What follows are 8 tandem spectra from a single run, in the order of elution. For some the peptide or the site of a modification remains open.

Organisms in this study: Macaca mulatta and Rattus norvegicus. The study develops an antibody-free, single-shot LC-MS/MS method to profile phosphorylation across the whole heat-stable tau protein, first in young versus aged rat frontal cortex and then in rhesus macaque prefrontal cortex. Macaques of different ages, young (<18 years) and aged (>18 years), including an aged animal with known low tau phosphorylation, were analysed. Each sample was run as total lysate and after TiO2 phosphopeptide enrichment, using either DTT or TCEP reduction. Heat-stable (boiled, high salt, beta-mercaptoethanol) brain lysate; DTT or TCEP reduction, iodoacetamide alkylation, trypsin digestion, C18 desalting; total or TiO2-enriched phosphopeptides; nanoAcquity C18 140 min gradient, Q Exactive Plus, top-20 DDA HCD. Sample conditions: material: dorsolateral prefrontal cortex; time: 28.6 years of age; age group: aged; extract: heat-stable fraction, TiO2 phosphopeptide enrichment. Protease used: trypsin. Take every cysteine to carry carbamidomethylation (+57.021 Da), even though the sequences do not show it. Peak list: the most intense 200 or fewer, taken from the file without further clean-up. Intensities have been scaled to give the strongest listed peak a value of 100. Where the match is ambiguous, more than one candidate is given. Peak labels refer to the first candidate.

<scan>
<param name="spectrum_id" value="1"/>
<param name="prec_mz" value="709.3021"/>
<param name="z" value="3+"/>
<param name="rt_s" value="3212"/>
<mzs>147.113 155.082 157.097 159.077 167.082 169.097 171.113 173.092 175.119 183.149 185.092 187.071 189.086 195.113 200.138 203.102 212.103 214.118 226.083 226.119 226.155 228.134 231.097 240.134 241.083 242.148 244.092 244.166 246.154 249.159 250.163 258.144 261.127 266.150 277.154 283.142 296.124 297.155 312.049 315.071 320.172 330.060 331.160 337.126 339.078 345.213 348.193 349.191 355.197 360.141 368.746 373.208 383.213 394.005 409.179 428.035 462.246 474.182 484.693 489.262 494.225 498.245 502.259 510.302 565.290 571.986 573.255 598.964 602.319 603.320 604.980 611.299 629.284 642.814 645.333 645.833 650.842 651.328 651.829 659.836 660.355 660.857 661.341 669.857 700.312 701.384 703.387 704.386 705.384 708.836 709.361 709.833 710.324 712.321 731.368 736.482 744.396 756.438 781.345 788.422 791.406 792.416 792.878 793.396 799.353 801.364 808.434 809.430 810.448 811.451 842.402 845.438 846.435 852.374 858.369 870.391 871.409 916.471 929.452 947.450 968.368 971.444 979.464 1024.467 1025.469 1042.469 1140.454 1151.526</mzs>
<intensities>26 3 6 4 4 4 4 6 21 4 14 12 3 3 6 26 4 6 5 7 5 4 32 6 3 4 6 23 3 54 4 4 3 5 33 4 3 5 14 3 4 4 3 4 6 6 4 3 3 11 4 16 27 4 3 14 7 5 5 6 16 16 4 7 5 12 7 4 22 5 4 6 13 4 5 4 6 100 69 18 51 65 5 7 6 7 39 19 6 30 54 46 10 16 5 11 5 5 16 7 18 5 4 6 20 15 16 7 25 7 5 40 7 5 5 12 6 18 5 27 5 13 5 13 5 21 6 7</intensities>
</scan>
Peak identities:
147.113	y1+
244.166	y2+
345.213	y3+
602.319	y5+
701.384	y6+
788.422	y7+
845.438	y8+
916.471	y9+
231.097	b2+
360.141	b3+
474.182	b4+
573.255	b5+
226.155	y2-H2O+
228.134	y4-H2O++
203.102	a2+
603.320	y5+ M+1
846.435	y8+ M+1
Best hit: TEENVSDGS[+79.9663]PNAGSVEQTPK
Estimated confidence: 90%
Runners-up: TEENVS[+79.9663]DGSPNAGSVEQTPK (confidence 5%)
Same sequence; the site is what is uncertain.
Mods: phosphorylation on S9; Calculated mass: 2124.8849 Da; Precursor error: -0.2 ppm; Taxon: Macaca mulatta; Precursor neutral mass: 2124.884 Da

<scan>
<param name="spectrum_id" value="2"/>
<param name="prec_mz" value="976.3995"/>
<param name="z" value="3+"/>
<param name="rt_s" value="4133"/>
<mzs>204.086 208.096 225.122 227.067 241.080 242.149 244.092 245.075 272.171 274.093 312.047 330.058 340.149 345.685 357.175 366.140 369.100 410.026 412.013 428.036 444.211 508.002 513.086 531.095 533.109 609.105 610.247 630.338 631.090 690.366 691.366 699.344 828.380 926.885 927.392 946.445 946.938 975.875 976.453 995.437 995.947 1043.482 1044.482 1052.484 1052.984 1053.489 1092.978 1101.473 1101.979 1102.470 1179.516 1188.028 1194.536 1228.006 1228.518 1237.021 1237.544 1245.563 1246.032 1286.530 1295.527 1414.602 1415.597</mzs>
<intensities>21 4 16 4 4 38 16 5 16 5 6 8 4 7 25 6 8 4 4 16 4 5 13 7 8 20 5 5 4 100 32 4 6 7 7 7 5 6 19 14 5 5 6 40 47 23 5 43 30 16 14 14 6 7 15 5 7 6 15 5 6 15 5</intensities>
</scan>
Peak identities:
272.171	y2+
690.366	y6+
345.685	y6++
995.437	y18++
1101.473	y20++
242.149	b2+
357.175	b3+
444.211	b4+
630.338	y12-H3PO4++
946.445	y18-H3PO4++
1052.484	y20-H3PO4++
1237.021	y23-H3PO4++
225.122	b2-NH3+
340.149	b3-NH3+
244.092	internal-QD
691.366	y6+ M+1
1052.984	y20-H3PO4++ M+1
1053.489	y20-H3PO4++ M+2
1101.979	y20++ M+1
Best hit: LQDSS[+79.9663]DPDTGSEEEGSSRLS[+79.9663]PPHSPR
Estimated confidence: 35%
Runners-up: LQDS[+79.9663]SDPDTGSEEEGSSRLS[+79.9663]PPHSPR (confidence 20%); LQDSS[+79.9663]DPDTGSEEEGS[+79.9663]SRLSPPHSPR (confidence 10%); LQDSS[+79.9663]DPDTGSEEEGSS[+79.9663]RLSPPHSPR (confidence 5%)
Same sequence; the site is what is uncertain.
Precursor neutral mass: 2926.177 Da

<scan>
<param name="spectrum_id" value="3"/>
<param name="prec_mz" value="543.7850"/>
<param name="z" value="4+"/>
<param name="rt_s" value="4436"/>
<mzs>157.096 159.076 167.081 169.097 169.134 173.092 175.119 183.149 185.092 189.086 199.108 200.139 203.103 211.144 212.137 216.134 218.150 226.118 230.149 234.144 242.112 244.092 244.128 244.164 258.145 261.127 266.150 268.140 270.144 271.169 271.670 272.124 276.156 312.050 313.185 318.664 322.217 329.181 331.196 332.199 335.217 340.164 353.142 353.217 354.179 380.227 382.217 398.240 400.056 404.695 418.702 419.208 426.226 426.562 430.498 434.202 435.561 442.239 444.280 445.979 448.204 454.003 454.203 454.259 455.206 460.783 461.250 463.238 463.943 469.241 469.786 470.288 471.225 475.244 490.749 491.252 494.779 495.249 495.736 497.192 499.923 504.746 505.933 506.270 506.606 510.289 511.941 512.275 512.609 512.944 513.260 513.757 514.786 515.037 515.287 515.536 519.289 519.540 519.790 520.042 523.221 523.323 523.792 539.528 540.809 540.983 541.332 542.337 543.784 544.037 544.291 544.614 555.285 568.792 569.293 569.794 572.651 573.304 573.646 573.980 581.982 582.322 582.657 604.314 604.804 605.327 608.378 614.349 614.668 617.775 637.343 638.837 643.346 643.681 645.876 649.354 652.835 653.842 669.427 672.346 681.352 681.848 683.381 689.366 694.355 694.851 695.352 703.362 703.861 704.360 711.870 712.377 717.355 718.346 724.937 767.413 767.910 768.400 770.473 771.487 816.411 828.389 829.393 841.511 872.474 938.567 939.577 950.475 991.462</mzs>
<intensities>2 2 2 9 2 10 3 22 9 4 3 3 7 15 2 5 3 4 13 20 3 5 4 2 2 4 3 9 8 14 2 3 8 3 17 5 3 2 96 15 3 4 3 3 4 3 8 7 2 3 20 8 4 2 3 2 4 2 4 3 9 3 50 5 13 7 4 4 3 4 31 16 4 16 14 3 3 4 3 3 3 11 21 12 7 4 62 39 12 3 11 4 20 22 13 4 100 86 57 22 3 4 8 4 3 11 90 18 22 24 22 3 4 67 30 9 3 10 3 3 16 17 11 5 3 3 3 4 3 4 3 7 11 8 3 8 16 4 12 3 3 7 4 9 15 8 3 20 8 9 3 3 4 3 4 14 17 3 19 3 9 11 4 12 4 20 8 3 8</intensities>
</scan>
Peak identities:
234.144	y2+
331.196	y3+
444.280	y4+
541.332	y5+
271.169	y5++
669.427	y6+
335.217	y6++
770.473	y7+
841.511	y8+
938.567	y9+
469.786	y9++
573.646	y15+++
268.140	b2+
454.203	b4+
497.192	b8++
617.775	b10++
216.134	y2-H2O+
313.185	y3-H2O+
157.096	y3-H2O++
523.323	y5-H2O+
460.783	y9-H2O++
523.221	b5-H3PO4+
340.164	b6-H3PO4++
448.204	b8-H3PO4++
504.746	b9-H3PO4++
568.792	b10-H3PO4++
652.835	b12-H3PO4++
703.362	b13-H3PO4++
767.413	b14-H3PO4++
872.474	b16-H3PO4++
519.289	p-H3PO4++++
539.528	p-NH3++++
543.784	p++++
167.081	internal-PS-H2O
169.097	internal-PA
173.092	internal-AT
183.149	internal-PL-CO
185.092	internal-PS
211.144	internal-PL
212.137	internal-TK-H2O
230.149	internal-TK
270.144	internal-PAT
398.240	internal-KPAT
608.378	internal-PATKPL
271.670	y5++ M+1
332.199	y3+ M+1
455.206	b4+ M+1
470.288	y9++ M+1
519.540	p-H3PO4++++ M+1
519.790	p-H3PO4++++ M+2
520.042	p-H3PO4++++ M+3
542.337	y5+ M+1
544.037	p++++ M+1
544.291	p++++ M+2
569.293	b10-H3PO4++ M+1
569.794	b10-H3PO4++ M+2
573.980	y15+++ M+1
703.861	b13-H3PO4++ M+1
704.360	b13-H3PO4++ M+2
767.910	b14-H3PO4++ M+1
939.577	y9+ M+1
Best hit: [-17.0265]-QRADS[+79.9663]RESLKPATKPLPSK
Estimated confidence: 80%
Runners-up: [-17.0265]-QRADSRES[+79.9663]LKPATKPLPSK (confidence 15%)
Same sequence; the site is what is uncertain.
Precursor neutral mass: 2171.111 Da

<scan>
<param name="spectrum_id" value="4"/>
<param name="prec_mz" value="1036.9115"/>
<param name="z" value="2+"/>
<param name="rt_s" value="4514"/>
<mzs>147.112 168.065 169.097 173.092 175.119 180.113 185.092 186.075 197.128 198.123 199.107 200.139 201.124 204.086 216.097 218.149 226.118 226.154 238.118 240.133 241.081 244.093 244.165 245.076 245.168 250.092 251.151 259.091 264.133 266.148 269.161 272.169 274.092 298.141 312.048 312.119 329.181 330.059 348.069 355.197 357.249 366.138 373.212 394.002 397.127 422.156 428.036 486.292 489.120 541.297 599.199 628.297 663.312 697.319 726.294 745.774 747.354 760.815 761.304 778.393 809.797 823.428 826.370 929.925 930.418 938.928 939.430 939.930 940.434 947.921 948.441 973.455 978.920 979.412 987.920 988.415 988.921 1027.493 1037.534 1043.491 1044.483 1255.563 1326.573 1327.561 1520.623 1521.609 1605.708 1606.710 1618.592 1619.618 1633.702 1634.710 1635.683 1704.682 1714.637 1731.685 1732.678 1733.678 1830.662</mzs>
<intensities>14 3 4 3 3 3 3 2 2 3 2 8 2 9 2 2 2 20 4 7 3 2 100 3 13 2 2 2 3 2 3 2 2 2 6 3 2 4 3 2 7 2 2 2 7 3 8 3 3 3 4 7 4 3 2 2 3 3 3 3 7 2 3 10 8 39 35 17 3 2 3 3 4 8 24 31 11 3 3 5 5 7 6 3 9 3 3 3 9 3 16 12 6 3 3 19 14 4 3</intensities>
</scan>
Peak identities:
147.112	y1+
244.165	y2+
357.249	y3+
486.292	y4+
778.393	y6+
226.154	y2-H2O+
628.297	b6-H3PO4+
1618.592	b14-H3PO4+
809.797	b14-H3PO4++
1731.685	b15-H3PO4+
987.920	p-H3PO4++
422.156	internal-EYE
245.168	y2+ M+1
988.415	p-H3PO4++ M+1
988.921	p-H3PO4++ M+2
1732.678	b15-H3PO4+ M+1
1733.678	b15-H3PO4+ M+2
Best hit: T[+79.9663]ASETRSEGS[+79.9663]EYEEIPK
Estimated confidence: 15%
Runners-up: TAS[+79.9663]ETRSEGS[+79.9663]EYEEIPK (confidence 15%); T[+79.9663]ASETRS[+79.9663]EGSEYEEIPK (confidence 15%); TAS[+79.9663]ETRS[+79.9663]EGSEYEEIPK (confidence 15%)
Same sequence; the site is what is uncertain.
Precursor neutral mass: 2071.808 Da

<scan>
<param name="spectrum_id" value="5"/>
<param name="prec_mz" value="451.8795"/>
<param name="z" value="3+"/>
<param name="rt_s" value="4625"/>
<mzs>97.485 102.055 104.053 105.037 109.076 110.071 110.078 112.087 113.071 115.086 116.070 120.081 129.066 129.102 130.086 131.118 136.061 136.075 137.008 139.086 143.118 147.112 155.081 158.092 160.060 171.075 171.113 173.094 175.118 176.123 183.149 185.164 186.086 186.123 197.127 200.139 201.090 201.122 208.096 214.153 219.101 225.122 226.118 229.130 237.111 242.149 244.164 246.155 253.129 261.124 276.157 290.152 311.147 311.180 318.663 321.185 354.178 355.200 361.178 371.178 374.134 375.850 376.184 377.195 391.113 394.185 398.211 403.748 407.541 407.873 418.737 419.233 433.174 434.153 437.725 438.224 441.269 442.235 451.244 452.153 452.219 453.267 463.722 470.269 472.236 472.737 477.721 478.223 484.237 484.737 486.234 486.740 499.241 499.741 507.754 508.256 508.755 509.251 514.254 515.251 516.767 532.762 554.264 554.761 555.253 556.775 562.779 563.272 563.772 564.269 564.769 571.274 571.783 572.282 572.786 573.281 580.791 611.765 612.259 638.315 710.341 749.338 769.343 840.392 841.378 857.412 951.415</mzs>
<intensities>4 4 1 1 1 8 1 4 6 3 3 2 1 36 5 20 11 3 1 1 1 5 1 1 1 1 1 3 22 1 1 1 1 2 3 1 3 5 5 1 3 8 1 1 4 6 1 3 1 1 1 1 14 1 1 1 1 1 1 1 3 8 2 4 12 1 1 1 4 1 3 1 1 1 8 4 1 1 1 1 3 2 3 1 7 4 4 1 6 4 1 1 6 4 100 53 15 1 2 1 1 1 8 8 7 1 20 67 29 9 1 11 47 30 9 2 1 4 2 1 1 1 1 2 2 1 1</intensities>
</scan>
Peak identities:
175.118	y1+
246.155	y2+
377.195	y3+
514.254	y4+
571.274	y5+
437.725	y7++
242.149	b2+
158.092	y1-NH3+
229.130	y2-NH3+
857.412	y7-NH3+
472.236	y8-H3PO4++
507.754	y9-H3PO4++
571.783	y10-H3PO4++
611.765	y10-H2O++
612.259	y10-NH3++
225.122	b2-NH3+
214.153	a2+
104.053	imm. M
110.071	imm. H
112.087	imm. R-NH3
120.081	imm. F
176.123	y1+ M+1
438.224	y7++ M+1
472.737	y8-H3PO4++ M+1
508.256	y9-H3PO4++ M+1
508.755	y9-H3PO4++ M+2
572.282	y10-H3PO4++ M+1
572.786	y10-H3PO4++ M+2
Best hit: IQAS[+79.9663]FRGHMAR
Estimated confidence: 99%
Mods: phosphorylation on S4; Calculated mass: 1352.6173 Da; Precursor error: -0.5 ppm; Precursor neutral mass: 1352.617 Da

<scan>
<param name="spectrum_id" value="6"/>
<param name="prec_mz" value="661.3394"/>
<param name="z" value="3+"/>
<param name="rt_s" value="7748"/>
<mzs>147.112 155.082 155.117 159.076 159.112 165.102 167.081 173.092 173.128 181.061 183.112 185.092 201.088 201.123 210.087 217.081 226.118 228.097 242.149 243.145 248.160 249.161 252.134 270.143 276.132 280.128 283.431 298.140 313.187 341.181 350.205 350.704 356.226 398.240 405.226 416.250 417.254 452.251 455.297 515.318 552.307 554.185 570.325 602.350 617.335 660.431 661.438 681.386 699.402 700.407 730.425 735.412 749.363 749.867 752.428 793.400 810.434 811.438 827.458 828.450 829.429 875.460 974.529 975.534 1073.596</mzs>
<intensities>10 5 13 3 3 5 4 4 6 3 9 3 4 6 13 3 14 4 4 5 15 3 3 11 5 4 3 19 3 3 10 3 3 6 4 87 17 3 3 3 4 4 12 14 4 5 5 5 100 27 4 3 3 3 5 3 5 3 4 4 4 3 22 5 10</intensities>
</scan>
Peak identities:
147.112	y1+
248.160	y2+
416.250	y4+
515.318	y5+
602.350	y6+
699.402	y7+
350.205	y7++
827.458	y8+
974.529	y9+
1073.596	y10+
159.076	b2+
554.185	b5+
398.240	y4-H2O+
681.386	y7-H2O+
810.434	y8-NH3+
405.226	y8-H2O++
228.097	b3-H3PO4+
341.181	b4-H3PO4+
155.082	internal-AT-H2O
167.081	internal-PS-H2O
173.092	internal-AT
185.092	internal-PS
226.118	internal-QP
243.145	internal-NK
252.134	internal-PAT-H2O
270.143	internal-PAT
276.132	internal-FQ
356.226	internal-LNK
452.251	internal-PSVPA
455.297	internal-LNKV
249.161	y2+ M+1
350.704	y7++ M+1
417.254	y4+ M+1
700.407	y7+ M+1
811.438	y8-NH3+ M+1
975.534	y9+ M+1
Best hit: ASS[+79.9663]LDLNKVFQPSVPATK
Estimated confidence: 90%
Runners-up: AS[+79.9663]SLDLNKVFQPSVPATK (confidence 5%)
Same sequence; the site is what is uncertain.
Mods: phosphorylation on S3; Calculated mass: 1980.9922 Da; Precursor error: +2.1 ppm; Precursor neutral mass: 1980.996 Da

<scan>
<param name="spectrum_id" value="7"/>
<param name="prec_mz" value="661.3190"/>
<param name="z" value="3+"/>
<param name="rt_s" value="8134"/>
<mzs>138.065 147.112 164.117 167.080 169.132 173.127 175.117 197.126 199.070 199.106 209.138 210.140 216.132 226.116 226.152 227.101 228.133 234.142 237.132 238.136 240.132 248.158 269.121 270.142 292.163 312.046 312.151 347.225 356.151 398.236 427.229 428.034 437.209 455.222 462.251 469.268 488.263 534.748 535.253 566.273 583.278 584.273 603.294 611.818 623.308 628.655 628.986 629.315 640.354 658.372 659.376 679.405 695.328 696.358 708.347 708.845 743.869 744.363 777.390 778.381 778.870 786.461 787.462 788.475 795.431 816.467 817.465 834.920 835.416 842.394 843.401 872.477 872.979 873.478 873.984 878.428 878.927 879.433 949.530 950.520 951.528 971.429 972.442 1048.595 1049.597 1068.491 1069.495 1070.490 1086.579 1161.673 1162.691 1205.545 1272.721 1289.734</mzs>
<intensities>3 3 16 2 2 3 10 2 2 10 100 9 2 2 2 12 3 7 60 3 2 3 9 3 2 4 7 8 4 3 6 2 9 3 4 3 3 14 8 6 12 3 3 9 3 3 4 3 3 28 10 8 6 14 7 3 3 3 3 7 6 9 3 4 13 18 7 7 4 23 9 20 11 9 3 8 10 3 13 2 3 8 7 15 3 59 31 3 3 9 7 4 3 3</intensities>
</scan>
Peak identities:
175.117	y1+
695.328	y5+
842.394	y6+
971.429	y7+
1068.491	y8+
534.748	y8++
1205.545	y9+
708.347	y11++
743.869	y12++
216.132	b2+
777.390	b7+
778.381	y13-H3PO4++
834.920	y14-H3PO4++
878.428	y15-H3PO4++
199.106	b2-NH3+
398.236	b4-H3PO4+
469.268	b5-H3PO4+
679.405	b7-H3PO4+
816.467	b8-H3PO4+
628.655	p-H3PO4+++
535.253	y8++ M+1
628.986	p-H3PO4+++ M+1
629.315	p-H3PO4+++ M+2
708.845	y11++ M+1
817.465	b8-H3PO4+ M+1
835.416	y14-H3PO4++ M+1
843.401	y6+ M+1
878.927	y15-H3PO4++ M+1
879.433	y15-H3PO4++ M+2
1069.495	y8+ M+1
1070.490	y8+ M+2
Best hit: KSLS[+79.9663]APLHPEFEEVYR
Estimated confidence: 99%
Mods: phosphorylation on S4; Calculated mass: 1980.9346 Da; Precursor error: +0.3 ppm; Precursor neutral mass: 1980.935 Da
Likely also present: HVPGGGSVQIVYKPVDLSK (3+, m/z 660.70): y1+ 147.112, y2+ 234.142, b2+ 237.132, y3+ 347.225, y4+ 462.251, y6+ 658.372, y7+ 786.461, y8+ 949.530, y9+ 1048.595, y10+ 1161.673, y11+ 1289.734

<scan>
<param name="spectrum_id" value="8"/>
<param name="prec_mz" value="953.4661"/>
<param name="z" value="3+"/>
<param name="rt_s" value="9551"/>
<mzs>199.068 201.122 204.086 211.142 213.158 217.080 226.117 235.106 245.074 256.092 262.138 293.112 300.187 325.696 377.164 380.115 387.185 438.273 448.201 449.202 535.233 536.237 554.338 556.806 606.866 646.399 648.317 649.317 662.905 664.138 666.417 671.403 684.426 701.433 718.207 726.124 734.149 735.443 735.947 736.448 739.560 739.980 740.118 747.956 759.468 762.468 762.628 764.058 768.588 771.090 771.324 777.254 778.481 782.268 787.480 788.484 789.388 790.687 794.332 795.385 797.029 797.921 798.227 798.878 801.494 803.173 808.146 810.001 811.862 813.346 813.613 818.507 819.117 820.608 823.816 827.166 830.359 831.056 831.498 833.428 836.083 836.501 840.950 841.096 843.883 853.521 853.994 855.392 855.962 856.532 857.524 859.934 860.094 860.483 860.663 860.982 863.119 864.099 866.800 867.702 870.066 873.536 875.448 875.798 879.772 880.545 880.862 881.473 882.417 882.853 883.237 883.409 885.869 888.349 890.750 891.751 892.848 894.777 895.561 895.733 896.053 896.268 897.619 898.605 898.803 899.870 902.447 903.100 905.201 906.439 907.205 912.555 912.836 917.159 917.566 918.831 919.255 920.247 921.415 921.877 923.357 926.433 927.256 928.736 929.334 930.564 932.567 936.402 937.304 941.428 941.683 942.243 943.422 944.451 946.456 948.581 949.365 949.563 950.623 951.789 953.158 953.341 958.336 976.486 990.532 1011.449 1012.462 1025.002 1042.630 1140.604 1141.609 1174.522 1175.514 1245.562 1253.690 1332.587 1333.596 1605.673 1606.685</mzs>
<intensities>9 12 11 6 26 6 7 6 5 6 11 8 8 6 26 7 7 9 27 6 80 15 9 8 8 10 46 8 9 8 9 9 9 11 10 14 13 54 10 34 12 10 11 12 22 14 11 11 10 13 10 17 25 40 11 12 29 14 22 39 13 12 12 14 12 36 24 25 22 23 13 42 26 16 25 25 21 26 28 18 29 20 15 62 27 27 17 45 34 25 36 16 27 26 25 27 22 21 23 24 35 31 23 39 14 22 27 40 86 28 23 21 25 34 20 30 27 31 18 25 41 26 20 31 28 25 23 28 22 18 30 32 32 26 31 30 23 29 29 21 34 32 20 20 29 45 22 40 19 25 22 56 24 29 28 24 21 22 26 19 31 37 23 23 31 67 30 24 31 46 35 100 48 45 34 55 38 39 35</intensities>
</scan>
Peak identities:
262.138	y2+
377.164	y3+
448.201	y4+
535.233	y5+
648.317	y6+
795.385	y7+
882.417	y8+
1011.449	y9+
1174.522	y10+
1245.562	y11+
1332.587	y12+
1605.673	y15+
213.158	b2+
300.187	b3+
666.417	b6+
833.428	b7+
1140.604	b10+
1253.690	b11+
794.332	y15-H2O++
735.443	b7-H3PO4+
1042.630	b10-H3PO4+
606.866	b12-H3PO4++
387.185	internal-IGSE
449.202	y4+ M+1
536.237	y5+ M+1
649.317	y6+ M+1
736.448	b7-H3PO4+ M+1
1141.609	b10+ M+1
1333.596	y12+ M+1
1606.685	y15+ M+1
Best hit: VLSPLRS[+79.9663]PPLIGSESAYESFLSADDK
Estimated confidence: 50%
Runners-up: VLS[+79.9663]PLRSPPLIGSESAYESFLSADDK (confidence 45%)
Same sequence; the site is what is uncertain.
Precursor neutral mass: 2857.376 Da